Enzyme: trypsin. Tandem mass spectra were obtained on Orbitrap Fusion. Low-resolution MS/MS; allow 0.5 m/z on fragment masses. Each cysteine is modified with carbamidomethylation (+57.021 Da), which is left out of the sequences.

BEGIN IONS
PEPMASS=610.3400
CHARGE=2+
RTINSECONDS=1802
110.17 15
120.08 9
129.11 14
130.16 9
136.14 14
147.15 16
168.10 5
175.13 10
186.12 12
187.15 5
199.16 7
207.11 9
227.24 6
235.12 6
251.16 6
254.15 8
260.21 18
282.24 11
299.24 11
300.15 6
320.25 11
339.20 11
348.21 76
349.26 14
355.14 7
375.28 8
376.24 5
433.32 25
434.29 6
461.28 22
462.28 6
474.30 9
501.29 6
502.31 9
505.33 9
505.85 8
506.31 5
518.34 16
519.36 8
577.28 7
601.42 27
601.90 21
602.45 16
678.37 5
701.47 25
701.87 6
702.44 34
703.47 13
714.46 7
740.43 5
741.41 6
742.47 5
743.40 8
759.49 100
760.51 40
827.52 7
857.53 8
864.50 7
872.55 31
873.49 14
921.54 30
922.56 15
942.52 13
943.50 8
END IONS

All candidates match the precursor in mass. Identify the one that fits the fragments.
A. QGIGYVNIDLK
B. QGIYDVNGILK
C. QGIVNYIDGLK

A, peptide QGIGYVNIDLK.

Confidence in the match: 99%
Interpreted peaks:
- 129.11: y(1)-18
- 136.14: immonium Y
- 147.15: y(1)
- 168.10: b(2)-18
- 186.12: b(2)
- 260.21: y(2)
- 282.24: b(3)-17
- 299.24: b(3)
- 339.20: b(4)-17
- 375.28: y(3)
- 461.28: y(8)^2
- 501.29: b(5)-18
- 502.31: b(5)-17
- 701.47: y(6)
- 714.46: b(7)-18
- 827.52: b(8)-18
- 864.50: y(7)
- 921.54: y(8)
- 922.56: y(8) 13C
- 942.52: b(9)-18